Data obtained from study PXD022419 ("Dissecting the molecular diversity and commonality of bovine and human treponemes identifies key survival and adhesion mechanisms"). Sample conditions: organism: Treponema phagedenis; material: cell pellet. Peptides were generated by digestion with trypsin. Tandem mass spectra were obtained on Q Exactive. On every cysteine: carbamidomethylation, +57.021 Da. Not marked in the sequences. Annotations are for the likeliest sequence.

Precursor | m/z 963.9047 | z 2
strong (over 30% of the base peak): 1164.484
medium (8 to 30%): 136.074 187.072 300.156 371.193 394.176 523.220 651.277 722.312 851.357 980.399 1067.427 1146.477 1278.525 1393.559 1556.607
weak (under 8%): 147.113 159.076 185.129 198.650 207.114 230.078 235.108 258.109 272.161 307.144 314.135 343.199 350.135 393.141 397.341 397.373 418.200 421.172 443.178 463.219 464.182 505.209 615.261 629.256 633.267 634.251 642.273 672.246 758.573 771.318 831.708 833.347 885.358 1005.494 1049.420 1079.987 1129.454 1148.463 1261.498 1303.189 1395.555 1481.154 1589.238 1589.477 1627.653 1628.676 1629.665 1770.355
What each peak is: 1164.484 [y10] | 300.156 [b3] | 1278.525 [y11] | 722.312 [y6] | 1393.559 [y12] | 1556.607 [y13] | 851.357 [y7] | 394.176 [y3] | 371.193 [b4] | 1146.477 [y10-H2O] | 980.399 [y8] | 1067.427 [y9] | 187.072 [b2] | 523.220 [y4] | 651.277 [y5] | 136.074 [Y immonium] | 634.251 [y5-NH3] | 272.161 [a3] | 307.144 [y2] | 1627.653 [y14] | 207.114 [int. AY-CO] | 343.199 [a4] | 505.209 [y4-H2O] | 393.141 [int. YDN] | 185.129 [int. IA] | 235.108 [int. AY] | 159.076 [a2] | 833.347 [y7-H2O] | 350.135 [int. AYD] | 1261.498 [y11-NH3] | 633.267 [y5-H2O] | 443.178 [int. PSEE] | 642.273 [int. PSEEAQ] | 147.113 [y1] | 1049.420 [y9-H2O] | 258.109 [int. QE] | 463.219 [int. IAYD] | 230.078 [int. DN] | 314.135 [int. PSE] | 464.182 [int. AYDN]
Call: GEIAYDNPSEEAQESCK, high, 99%
Calculated mass: 1925.7949 Da; Mass error: -0.0 ppm; Intensity explained: 88%; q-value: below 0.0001; From protein: Flavodoxin (fldA, A0A0B7GTZ1); Position in protein: 122-138; Order taken from the database: G1-E2